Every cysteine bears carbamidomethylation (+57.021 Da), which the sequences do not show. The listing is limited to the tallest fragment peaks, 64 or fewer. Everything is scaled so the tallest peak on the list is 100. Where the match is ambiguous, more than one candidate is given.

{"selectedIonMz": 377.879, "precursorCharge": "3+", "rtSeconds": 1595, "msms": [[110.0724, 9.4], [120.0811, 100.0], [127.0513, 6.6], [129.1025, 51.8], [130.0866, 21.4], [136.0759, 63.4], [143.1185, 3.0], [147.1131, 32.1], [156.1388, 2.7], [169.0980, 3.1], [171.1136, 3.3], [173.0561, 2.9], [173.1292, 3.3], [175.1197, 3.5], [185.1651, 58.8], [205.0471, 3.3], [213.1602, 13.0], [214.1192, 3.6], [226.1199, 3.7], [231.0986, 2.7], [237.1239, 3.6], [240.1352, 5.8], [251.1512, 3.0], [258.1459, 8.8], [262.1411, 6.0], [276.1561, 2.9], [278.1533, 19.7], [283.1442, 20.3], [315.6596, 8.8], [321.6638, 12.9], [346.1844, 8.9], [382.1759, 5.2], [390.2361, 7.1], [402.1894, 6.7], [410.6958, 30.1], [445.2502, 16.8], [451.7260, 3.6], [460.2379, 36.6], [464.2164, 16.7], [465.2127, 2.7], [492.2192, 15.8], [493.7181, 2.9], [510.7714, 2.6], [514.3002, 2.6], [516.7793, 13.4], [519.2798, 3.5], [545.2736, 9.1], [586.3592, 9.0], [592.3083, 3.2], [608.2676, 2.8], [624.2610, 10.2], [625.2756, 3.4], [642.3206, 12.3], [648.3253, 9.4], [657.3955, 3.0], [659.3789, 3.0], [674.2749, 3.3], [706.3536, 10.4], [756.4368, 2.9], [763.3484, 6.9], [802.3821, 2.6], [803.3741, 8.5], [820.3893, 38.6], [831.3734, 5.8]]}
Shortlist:
1. VIVNNKGEMK [0.99]
Modifications: none
Calculated mass: 1130.6118 Da
From protein: Large ribosomal subunit protein uL14 (RPL23, P62829)
Position in protein: 104-113
Precursor neutral mass: 1130.615 Da
Residues whose order the peaks leave open: G7-E8
Peak identities: 147.1131 is y1, 278.1533 is y2, 464.2164 is y4, 592.3083 is y5, 706.3536 is y6, 820.3893 is y7, 410.6958 is y7²⁺, 460.2379 is y8²⁺, 516.7793 is y9²⁺, 213.1602 is b2, 129.1025 is y1-H2O, 130.0866 is y1-NH3, 802.3821 is y7-H2O, 803.3741 is y7-NH3, 402.1894 is y7-NH3²⁺, 451.7260 is y8-NH3²⁺, 185.1651 is a2

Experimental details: The sample was obtained from Homo sapiens. Fragmentation | HCD.